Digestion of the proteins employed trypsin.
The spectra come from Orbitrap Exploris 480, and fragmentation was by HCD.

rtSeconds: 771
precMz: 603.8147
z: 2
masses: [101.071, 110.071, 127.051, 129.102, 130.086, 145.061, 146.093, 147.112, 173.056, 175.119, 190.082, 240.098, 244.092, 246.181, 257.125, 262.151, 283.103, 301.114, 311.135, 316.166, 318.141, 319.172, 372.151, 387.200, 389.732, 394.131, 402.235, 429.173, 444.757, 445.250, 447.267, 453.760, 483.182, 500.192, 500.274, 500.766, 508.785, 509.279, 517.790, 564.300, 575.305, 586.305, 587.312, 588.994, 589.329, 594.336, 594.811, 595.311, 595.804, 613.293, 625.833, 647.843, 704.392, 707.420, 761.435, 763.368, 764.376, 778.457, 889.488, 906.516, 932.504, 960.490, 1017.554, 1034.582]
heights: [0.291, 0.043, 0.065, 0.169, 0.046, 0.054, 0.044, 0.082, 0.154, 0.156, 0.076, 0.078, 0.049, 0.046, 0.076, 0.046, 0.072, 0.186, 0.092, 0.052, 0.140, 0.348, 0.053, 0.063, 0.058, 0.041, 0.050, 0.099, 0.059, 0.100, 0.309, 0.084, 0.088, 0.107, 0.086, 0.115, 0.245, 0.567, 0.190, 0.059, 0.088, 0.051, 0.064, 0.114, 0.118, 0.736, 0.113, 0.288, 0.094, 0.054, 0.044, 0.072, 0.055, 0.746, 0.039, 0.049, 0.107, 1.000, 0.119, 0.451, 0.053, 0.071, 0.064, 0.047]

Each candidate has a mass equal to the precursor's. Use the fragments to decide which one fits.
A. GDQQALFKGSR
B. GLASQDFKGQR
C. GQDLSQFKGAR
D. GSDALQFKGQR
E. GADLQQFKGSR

Answer: A (GDQQALFKGSR).

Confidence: confident
Fragment annotation:
- 778.457: y7
- 707.420: y6
- 594.336: y5
- 509.279: y9-NH3^2
- 906.516: y8
- 319.172: y3
- 447.267: y4
- 101.071: Imm-Q
- 508.785: y9-H2O^2
- 517.790: y9^2
- 301.114: b3
- 175.119: y1
- 173.056: b2
- 889.488: y8-NH3
- 594.811: precursor-H2O^2
- 445.250: y8-NH3^2
- 429.173: b4
- 483.182: b5-NH3
- 575.305: y10^2
- 453.760: y8^2
- 257.125: int. QQ
- 283.103: b3-H2O
- 1017.554: y9-NH3
- 444.757: y8-H2O^2
- 389.732: y7^2
- 145.061: a2
- 613.293: b6
- 372.151: int. DQQ
- 244.092: int. DQ
- 1034.582: y9
- 262.151: y2
- 761.435: y7-NH3